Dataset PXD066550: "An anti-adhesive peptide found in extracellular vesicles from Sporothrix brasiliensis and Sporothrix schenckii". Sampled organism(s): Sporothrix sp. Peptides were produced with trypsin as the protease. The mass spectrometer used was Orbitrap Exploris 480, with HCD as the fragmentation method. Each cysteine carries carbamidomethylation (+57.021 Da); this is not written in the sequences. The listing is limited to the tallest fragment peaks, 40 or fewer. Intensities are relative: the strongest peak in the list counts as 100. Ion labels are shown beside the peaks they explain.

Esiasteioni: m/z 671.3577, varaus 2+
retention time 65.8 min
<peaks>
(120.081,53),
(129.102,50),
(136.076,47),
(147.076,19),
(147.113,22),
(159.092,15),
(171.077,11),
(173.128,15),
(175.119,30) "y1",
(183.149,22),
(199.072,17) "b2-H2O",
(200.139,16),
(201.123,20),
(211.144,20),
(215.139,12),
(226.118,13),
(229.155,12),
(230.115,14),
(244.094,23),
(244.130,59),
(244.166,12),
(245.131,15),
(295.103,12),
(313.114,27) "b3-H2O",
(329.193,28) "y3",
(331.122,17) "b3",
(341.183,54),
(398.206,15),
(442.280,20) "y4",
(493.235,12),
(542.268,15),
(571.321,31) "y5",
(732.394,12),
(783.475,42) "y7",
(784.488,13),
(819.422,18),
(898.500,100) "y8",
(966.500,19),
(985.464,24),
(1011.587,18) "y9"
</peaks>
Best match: DTNIDLVEIGPR (99%)
Elemental formula: C57H96N16O21
Mass error: +5.4 ppm
Measured neutral mass: 1340.701 Da
Order not fixed by the main ion series: D1-N3, L6-V7, G10-P11